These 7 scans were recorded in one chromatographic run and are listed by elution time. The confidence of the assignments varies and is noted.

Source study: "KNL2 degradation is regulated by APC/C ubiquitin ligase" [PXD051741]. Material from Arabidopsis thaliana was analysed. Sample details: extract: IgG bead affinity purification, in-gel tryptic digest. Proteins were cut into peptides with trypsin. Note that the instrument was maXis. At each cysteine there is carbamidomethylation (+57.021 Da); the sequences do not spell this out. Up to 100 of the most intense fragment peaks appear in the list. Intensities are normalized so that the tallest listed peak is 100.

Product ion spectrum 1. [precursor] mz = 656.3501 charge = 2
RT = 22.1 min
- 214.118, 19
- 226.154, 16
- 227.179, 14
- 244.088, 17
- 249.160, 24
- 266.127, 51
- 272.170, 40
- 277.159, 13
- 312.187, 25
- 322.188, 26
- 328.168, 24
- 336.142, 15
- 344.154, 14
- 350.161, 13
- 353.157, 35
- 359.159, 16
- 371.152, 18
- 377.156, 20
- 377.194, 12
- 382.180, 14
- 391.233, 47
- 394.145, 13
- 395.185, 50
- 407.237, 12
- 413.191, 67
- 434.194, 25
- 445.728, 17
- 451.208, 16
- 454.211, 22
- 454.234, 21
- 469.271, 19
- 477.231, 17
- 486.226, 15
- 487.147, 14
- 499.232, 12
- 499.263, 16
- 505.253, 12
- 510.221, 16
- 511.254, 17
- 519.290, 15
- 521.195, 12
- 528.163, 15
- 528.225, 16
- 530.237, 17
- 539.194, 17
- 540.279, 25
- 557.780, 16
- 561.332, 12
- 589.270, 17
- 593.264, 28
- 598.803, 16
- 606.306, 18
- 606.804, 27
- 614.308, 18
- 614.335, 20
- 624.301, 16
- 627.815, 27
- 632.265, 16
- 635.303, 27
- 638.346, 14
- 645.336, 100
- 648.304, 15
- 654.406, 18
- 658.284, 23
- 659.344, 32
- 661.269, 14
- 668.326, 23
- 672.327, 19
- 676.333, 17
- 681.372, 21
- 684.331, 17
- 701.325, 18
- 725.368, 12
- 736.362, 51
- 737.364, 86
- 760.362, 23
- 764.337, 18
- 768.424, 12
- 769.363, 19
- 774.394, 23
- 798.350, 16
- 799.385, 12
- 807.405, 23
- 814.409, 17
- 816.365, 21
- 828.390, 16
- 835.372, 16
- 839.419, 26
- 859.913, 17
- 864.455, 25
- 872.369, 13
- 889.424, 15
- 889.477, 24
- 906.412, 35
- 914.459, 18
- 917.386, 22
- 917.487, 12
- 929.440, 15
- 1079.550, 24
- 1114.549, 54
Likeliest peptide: no confident match

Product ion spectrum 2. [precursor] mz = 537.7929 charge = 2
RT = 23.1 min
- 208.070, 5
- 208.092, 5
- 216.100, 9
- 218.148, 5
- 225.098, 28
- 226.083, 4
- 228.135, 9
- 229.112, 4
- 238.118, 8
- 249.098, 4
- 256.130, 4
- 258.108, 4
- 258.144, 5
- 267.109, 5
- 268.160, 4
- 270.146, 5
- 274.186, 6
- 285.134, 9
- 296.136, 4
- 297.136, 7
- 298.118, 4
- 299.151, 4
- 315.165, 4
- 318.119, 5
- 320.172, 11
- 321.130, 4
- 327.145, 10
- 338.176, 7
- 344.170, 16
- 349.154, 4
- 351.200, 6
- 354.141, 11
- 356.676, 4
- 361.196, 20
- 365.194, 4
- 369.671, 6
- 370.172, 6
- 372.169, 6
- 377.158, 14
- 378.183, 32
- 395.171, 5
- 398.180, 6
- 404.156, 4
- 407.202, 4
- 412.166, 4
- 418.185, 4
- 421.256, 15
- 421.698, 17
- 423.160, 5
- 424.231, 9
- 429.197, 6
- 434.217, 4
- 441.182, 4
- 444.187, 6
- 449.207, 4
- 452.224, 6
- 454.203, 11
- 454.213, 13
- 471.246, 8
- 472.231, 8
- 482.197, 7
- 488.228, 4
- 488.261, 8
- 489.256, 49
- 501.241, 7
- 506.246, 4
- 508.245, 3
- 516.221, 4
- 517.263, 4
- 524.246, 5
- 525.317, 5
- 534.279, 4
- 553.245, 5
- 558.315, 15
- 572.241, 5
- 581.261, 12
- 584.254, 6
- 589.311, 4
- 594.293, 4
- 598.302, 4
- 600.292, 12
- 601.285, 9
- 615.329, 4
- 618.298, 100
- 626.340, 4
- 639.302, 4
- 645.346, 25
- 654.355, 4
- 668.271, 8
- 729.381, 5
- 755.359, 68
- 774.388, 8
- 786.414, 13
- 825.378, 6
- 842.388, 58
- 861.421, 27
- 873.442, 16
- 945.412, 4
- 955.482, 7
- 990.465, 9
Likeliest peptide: unknown

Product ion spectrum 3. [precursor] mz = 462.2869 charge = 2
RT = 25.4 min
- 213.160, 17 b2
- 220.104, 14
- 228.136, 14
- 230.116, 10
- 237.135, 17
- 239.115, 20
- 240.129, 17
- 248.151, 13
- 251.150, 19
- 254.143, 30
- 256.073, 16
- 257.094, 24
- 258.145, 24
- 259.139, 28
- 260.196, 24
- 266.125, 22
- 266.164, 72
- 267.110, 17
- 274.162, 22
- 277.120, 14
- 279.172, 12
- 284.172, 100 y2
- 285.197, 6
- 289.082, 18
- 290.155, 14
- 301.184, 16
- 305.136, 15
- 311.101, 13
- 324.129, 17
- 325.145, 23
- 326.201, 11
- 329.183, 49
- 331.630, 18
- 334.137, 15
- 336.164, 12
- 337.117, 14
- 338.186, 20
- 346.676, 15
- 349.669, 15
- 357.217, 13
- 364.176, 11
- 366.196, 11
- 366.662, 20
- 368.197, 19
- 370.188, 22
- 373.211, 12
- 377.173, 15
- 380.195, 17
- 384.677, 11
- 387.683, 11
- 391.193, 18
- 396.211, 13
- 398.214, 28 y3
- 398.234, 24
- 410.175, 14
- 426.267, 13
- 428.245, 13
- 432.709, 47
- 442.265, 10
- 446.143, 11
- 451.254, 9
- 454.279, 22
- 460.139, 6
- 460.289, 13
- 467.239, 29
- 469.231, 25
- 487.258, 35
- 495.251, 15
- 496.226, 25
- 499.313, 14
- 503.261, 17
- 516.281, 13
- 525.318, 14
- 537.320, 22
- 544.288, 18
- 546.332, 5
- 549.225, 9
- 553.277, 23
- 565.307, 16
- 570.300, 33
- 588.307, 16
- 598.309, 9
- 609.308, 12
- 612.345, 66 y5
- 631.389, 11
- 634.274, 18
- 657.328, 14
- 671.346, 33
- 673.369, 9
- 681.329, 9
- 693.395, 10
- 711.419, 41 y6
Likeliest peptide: IVVITNHK [40%]

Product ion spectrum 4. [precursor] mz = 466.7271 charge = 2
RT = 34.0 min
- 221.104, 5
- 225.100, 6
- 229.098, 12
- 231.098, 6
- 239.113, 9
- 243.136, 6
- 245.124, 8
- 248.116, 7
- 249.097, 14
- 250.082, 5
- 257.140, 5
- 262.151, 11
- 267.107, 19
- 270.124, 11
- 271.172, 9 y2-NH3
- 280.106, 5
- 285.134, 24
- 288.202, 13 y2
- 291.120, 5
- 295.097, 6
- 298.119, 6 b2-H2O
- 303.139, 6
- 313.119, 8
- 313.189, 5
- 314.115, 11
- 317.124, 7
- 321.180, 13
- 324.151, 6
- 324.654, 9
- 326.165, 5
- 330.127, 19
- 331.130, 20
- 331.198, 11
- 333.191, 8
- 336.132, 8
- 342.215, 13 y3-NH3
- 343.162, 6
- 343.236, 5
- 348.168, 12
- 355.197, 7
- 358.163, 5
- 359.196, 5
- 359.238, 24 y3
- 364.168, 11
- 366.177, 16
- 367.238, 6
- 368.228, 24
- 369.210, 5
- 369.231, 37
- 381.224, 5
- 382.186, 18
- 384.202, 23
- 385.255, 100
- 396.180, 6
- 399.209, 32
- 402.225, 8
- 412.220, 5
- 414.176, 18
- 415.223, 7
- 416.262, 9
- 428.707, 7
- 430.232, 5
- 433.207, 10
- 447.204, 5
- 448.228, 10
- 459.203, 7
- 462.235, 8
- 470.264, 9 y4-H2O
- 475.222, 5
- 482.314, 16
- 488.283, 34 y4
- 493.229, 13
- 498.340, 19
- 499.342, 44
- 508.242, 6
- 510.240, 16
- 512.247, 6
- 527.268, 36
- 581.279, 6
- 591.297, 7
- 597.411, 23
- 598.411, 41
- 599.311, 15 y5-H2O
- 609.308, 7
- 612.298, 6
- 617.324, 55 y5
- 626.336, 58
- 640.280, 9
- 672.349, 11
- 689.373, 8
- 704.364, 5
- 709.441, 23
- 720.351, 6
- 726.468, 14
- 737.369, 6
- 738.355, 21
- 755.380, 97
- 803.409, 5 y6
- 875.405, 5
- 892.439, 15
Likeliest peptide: EWEEALR [90%]

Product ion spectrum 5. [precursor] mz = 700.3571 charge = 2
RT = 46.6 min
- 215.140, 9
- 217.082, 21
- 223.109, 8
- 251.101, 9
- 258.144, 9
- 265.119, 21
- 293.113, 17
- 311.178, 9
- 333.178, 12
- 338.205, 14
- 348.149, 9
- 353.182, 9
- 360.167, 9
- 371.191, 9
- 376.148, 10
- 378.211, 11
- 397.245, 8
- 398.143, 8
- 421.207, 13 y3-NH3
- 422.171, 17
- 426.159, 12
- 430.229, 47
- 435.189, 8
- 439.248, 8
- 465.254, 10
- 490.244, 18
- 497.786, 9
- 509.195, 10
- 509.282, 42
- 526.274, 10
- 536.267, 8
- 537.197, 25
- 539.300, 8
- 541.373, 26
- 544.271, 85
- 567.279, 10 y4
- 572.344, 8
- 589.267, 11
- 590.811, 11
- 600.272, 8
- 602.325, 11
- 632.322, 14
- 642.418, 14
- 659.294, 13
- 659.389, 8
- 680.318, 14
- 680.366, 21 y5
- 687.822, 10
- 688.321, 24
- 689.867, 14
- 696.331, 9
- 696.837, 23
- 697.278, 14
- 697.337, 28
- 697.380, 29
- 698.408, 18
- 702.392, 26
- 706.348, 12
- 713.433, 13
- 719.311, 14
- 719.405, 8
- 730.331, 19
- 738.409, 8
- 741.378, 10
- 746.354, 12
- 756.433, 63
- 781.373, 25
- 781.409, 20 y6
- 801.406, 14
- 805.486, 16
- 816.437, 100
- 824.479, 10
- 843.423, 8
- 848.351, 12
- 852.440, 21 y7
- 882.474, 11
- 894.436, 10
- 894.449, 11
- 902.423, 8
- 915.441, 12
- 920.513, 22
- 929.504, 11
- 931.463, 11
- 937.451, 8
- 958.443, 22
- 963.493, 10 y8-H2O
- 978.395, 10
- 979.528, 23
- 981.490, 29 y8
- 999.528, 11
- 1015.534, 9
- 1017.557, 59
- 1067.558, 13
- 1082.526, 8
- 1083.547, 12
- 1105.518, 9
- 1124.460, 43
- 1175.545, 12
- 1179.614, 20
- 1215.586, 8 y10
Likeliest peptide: IASFEATLEQYK [85%]
Another precursor seems to contribute: SEYPDYTPLLAK/2 at m/z 698.85, with b2 217.082, y5 541.373, y6 642.418, y7 805.486, y8 920.513, y9 1017.557

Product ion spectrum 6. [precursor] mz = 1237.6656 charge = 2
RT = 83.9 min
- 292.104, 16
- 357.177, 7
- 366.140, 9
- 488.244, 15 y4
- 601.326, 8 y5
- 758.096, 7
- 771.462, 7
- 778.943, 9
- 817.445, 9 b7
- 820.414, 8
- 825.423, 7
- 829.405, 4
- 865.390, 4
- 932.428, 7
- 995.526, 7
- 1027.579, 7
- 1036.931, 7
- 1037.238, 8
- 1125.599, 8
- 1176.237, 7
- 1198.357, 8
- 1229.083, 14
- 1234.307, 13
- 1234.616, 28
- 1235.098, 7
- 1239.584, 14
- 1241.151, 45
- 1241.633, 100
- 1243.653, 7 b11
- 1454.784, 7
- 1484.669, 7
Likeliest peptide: LLSVEFQPSIEELIQFLPESR [60%]

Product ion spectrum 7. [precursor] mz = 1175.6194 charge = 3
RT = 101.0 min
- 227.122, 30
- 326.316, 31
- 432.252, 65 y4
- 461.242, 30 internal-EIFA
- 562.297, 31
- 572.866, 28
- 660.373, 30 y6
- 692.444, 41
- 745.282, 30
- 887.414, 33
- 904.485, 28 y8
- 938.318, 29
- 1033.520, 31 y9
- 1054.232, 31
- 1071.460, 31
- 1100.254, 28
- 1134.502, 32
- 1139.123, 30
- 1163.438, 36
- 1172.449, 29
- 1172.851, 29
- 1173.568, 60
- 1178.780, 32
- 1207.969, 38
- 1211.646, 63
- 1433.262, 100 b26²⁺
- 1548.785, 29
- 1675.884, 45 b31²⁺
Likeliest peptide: LAHGGIPQEVQNLLLEYGVEIFAEMLVEGLSR [40%]